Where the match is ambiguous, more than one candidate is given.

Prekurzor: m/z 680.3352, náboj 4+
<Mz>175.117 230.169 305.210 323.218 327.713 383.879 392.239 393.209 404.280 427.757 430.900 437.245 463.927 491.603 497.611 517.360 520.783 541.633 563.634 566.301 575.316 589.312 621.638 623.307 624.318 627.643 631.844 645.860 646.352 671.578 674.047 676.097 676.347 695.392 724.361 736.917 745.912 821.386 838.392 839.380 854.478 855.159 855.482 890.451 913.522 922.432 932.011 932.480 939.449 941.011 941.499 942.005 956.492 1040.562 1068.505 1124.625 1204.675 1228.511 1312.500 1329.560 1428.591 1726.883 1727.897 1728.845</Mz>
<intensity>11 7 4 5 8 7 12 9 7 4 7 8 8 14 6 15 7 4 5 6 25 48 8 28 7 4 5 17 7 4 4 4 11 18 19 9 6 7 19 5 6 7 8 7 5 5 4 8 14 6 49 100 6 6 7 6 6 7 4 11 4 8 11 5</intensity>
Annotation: {"175.117": "y_1 +R", "437.245": "y_3 +VY", "566.301": "y_4 +E", "623.307": "y_5 +G", "724.361": "y_6 +T", "838.392": "y_7 +N", "939.449": "y_8 +T", "1068.505": "y_9 +E", "1228.511": "y_10 +C(+57.02)", "1329.560": "y_11 +T", "404.280": "b_1 +(+304.21)-V", "517.360": "b_2 +L", "327.713": "b_3 2+ +H", "392.239": "b_4 2+ +E", "427.757": "b_5 2+ +A", "1040.562": "b_7 +EG", "520.783": "b_7 2+", "589.312": "b_8 2+ +H", "393.209": "b_8 3+", "645.860": "b_9 2+ +I", "430.900": "b_9 3+", "695.392": "b_10 2+ +V", "463.927": "b_10 3+", "745.912": "b_11 2+ +T", "497.611": "b_11 3+", "890.451": "b_13 2+ +C(+57.02)E", "627.643": "b_14 3+ +T", "821.386": "y_7-NH3", "922.432": "y_8-NH3", "736.917": "b_11-H2O 2+", "305.210": "whole tag"}
ID: (+304.21)-VLHEAEGHIVTC(+57.02)ETNTGEVYR - 99%
PTMs: a TMTpro tag on the N-terminus and carbamidomethylation on C12 | Elemental formula: C110[13C]7H185N31[15N]2O39S | Monoisotopic mass: 2717.3404 Da | Error: -10.5 ppm | Intensity explained: 49% | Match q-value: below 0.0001 | Precursor neutral mass: 2717.312 Da | Order not shown by the fragments: E6-G7, V19-Y20

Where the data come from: The study's record names Homo sapiens and Bos taurus. Recorded for this sample: strain: Expi293; material: cell line tryptic peptides; treatment: Tris quench. The protein sample was treated with trypsin for digestion. For these measurements the instrument was Orbitrap Ascend and fragmentation was done by HCD.